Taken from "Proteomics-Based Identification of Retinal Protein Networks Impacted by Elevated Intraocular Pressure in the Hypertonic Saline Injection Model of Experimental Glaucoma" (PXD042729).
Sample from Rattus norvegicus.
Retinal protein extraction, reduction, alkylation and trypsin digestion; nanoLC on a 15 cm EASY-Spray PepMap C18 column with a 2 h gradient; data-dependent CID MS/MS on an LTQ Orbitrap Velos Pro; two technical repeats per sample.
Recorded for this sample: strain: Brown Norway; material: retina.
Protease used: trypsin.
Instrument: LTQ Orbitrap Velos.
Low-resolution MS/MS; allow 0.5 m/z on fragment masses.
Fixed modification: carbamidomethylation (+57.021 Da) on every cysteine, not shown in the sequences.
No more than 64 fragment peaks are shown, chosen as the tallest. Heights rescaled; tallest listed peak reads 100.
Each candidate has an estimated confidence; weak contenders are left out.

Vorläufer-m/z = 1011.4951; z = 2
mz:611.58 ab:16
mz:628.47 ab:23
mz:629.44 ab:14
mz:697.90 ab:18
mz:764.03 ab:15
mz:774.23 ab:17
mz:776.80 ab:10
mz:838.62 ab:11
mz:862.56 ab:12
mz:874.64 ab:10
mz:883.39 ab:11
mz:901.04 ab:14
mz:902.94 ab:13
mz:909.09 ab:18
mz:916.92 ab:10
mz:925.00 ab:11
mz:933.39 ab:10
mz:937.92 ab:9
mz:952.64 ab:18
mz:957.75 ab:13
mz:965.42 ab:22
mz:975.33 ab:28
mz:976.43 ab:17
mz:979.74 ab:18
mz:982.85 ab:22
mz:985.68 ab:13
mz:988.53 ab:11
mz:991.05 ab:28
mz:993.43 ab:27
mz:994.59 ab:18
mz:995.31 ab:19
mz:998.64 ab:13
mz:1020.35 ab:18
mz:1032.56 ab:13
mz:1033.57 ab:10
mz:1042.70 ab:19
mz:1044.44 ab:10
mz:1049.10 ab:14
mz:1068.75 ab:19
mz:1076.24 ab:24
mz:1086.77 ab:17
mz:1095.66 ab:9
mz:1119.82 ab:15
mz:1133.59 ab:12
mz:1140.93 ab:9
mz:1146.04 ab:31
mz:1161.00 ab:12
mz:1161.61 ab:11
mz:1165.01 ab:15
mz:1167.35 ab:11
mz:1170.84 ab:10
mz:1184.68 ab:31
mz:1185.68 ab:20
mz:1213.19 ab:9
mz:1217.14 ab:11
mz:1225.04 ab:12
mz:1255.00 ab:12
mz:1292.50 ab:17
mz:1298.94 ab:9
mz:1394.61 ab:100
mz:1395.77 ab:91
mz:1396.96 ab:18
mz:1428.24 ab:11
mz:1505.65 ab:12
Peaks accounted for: 628.47 b5, 838.62 b7, 883.39 y6, 998.64 y7, 1184.68 y9, 1185.68 y9 M+1, 1394.61 y11, 1395.77 y11 M+1
Peptide call: WLEAQPIGEDWFLDFR
How sure: 0.90
Theoretical neutral mass: 2020.9683 Da
Error: +3.6 ppm
Explained intensity: 26%
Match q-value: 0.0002
Protein match: Rhodopsin kinase GRK1 (Grk1, Q63651)
Protein positions: 179-194
Protein's organism: Rattus norvegicus
Stretches of unproven order: W1-Q5, P6-I7, G8-E9, W11-R16